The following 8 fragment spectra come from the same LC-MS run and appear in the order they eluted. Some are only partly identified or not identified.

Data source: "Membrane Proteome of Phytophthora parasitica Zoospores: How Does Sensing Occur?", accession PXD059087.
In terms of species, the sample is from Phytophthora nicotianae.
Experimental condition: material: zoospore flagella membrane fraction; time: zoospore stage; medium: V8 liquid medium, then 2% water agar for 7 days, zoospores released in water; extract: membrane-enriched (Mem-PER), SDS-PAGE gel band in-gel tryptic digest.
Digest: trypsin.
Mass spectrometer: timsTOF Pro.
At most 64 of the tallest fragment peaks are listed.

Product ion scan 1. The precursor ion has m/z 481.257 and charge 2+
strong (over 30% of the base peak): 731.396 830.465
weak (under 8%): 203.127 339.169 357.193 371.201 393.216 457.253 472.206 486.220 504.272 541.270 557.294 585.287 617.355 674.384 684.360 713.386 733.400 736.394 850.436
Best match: MVGGIEEVK
ID confidence: confident
Annotated peaks: y4 (504.272) | y5 (617.355) | y6 (674.384) | y7 (731.396) | y8 (830.465) | y7-H2O (713.386) | y7-H2O(2+) (357.193)

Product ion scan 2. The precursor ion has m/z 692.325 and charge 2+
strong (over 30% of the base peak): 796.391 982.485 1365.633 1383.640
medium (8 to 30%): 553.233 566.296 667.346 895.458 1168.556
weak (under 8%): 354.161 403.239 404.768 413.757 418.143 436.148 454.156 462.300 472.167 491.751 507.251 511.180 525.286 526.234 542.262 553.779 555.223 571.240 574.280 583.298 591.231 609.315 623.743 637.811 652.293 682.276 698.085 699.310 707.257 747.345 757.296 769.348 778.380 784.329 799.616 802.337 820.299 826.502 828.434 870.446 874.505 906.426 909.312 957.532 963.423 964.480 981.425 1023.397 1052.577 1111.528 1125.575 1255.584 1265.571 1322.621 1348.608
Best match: QSGESVQ(deam)TYLDR
ID confidence: confident
Annotated peaks: y3 (403.239) | y4 (566.296) | y5 (667.346) | y6 (796.391) | y7 (895.458) | y8 (982.485) | y8(2+) (491.751) | y9 (1111.528) | y10 (1168.556) | y11 (1255.584) | b9 (981.425) | y6-H2O (778.380) | y8-H2O (964.480) | b5-NH3 (472.167) | b6-NH3 (571.240) | b7-H2O (699.310) | b9-H2O (963.423) | precursor (1383.640) | internal Q(deam)TYL (507.251)

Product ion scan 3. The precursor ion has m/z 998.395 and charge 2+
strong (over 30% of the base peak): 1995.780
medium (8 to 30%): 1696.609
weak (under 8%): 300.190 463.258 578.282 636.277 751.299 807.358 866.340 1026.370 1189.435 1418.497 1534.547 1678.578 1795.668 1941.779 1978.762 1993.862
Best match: SLVYDGGDYC(cam)DDEC(pam)SAR
ID confidence: likely
Annotated peaks: y5 (636.277) | y6 (751.299) | y7 (866.340) | y8 (1026.370) | y9 (1189.435) | y12 (1418.497) | y14 (1696.609) | y15 (1795.668) | b3 (300.190) | b4 (463.258) | b5 (578.282) | b8 (807.358) | y14-H2O (1678.578) | precursor (1995.780)

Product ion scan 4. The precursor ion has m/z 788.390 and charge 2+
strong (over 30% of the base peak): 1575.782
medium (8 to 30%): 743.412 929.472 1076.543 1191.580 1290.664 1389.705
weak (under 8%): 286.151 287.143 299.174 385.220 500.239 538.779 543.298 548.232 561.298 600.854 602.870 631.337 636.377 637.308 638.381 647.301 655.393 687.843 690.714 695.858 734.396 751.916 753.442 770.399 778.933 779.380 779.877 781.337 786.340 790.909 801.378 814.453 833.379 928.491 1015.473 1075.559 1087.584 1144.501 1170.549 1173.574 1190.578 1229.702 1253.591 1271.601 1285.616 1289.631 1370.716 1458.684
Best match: GEVVDFN(deam)ASIHTSAK
ID confidence: confident
Annotated peaks: y5 (543.298) | y7 (743.412) | y8 (814.453) | y9 (929.472) | y10 (1076.543) | y10(2+) (538.779) | y11 (1191.580) | y12 (1290.664) | y13 (1389.705) | b5 (500.239) | b6 (647.301) | b8 (833.379) | b11 (1170.549) | b12 (1271.601) | y11-H2O (1173.574) | y12-NH3(2+) (637.308) | b10-H2O (1015.473) | b12-H2O (1253.591) | precursor-H2O(2+) (779.380) | precursor-NH3(2+) (779.877) | precursor (1575.782)

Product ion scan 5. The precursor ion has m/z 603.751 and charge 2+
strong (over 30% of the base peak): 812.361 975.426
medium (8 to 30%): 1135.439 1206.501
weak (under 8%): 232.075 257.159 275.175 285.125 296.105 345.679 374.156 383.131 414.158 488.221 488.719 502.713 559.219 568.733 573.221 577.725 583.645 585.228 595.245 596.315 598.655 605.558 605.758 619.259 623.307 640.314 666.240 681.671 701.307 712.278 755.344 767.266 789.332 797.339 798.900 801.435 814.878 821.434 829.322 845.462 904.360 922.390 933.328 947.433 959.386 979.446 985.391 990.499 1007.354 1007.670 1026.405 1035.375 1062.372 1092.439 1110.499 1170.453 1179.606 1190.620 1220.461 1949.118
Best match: AC(cam)YGDW(diox)FQK
ID confidence: probable
From protein: Elicitin protein SOL2C-D-E (AM587_10014424, W2GDH4) | Residues: 15-23
Annotated peaks: y2 (275.175) | y4 (640.314) | y5 (755.344) | y6 (812.361) | y7 (975.426) | y7(2+) (488.221) | y8 (1135.439) | b2 (232.075) | y8-H2O(2+) (559.219) | precursor-NH3(2+) (595.245) | precursor (1206.501)

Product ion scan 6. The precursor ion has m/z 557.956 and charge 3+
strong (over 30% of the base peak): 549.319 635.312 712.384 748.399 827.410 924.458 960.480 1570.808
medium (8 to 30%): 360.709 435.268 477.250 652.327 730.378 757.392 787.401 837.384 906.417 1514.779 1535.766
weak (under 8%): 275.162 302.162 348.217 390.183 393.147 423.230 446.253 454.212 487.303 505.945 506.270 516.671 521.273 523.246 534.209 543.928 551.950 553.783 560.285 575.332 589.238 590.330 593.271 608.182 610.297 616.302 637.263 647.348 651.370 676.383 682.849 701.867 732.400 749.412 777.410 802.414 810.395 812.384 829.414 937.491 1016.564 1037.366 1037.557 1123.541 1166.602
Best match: TGPIHELPDYNFIR
ID confidence: confident
Annotated peaks: y3 (435.268) | y4 (549.319) | y4(2+) (275.162) | y5 (712.384) | y6 (827.410) | y7 (924.458) | y8 (1037.557) | y9 (1166.602) | y10(2+) (652.327) | y12(2+) (757.392) | y13 (1570.808) | b5 (506.270) | b6 (635.312) | b7 (748.399) | b8(2+) (423.230) | b9 (960.480) | b10 (1123.541) | y7-NH3(2+) (454.212) | b7-H2O (730.378) | b11-H2O(2+) (610.297) | precursor-H2O(3+) (551.950) | internal PIHE (477.250) | internal PIHEL (590.330) | internal PDYNF (637.263)

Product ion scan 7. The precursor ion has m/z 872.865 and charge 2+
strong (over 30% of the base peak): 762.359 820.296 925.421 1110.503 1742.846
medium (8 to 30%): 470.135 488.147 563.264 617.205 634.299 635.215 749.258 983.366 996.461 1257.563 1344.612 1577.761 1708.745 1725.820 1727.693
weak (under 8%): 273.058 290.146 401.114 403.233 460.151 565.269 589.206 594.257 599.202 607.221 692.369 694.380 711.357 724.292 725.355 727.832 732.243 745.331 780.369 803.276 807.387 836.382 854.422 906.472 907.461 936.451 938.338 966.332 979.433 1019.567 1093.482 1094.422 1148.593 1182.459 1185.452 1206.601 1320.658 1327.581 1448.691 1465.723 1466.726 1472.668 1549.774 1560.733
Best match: C(pyrocam)EQSFNAYQAC(cam)LDR
ID confidence: likely
Annotated peaks: y2 (290.146) | y3 (403.233) | y4 (563.264) | y5 (634.299) | y6 (762.359) | y7 (925.421) | y8 (996.461) | y9 (1110.503) | y10 (1257.563) | y11 (1344.612) | y12 (1472.668) | b2 (273.058) | b3 (401.114) | b4 (488.147) | b5 (635.215) | b6 (749.258) | b7 (820.296) | b8 (983.366) | b10 (1182.459) | y6-NH3 (745.331) | y8-NH3 (979.433) | y9-NH3 (1093.482) | y11-NH3 (1327.581) | y12-H2O(2+) (727.832) | b4-H2O (470.135) | b5-H2O (617.205) | b6-NH3 (732.243) | b7-NH3 (803.276) | b8-NH3 (966.332) | a4 (460.151) | a5 (607.221)

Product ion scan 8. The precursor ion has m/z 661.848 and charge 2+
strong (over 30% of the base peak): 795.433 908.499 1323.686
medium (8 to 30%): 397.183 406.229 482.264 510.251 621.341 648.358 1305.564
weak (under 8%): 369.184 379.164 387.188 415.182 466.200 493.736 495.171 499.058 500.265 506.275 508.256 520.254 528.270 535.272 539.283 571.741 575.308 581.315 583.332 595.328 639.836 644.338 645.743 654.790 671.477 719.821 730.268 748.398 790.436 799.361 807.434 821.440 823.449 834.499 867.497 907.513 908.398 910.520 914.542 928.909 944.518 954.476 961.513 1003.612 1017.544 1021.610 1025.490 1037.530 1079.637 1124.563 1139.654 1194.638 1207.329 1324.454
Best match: EN(deam)GLIFLETSAK
ID confidence: probable
From protein: GTP-binding protein YPTC4 (AM587_10014329, W2LHE8) | Residues: 140-151
Annotated peaks: y4 (406.229) | y5 (535.272) | y6 (648.358) | y7 (795.433) | y8 (908.499) | y9 (1021.610) | b4 (415.182) | b5 (528.270) | b5-H2O (510.251) | a4 (387.188)